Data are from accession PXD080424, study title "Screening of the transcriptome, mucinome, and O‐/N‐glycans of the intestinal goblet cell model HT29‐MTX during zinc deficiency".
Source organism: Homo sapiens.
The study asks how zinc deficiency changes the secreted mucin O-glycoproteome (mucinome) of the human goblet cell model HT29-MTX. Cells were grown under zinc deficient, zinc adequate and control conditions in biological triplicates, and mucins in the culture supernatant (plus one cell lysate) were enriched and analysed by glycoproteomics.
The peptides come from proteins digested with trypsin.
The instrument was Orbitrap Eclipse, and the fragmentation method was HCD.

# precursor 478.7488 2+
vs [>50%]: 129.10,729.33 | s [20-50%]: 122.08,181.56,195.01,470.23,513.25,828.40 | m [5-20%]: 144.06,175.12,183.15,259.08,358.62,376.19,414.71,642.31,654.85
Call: KVSEHSGGR [high]
Elemental formula: C38H65N15O14 | Calculated mass: 955.4835 Da | Error: -0.5 ppm | Explained intensity: 54% | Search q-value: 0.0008 | Protein match: Thioredoxin domain-containing protein 5 (TXNDC5, Q8NBS9) | Position in protein: 407-415
Fragment annotation: 175.12 y1, 376.19 y4, 414.71 y8++, 470.23 p-NH3++, 513.25 y5, 642.31 y6, 729.33 y7, 828.40 y8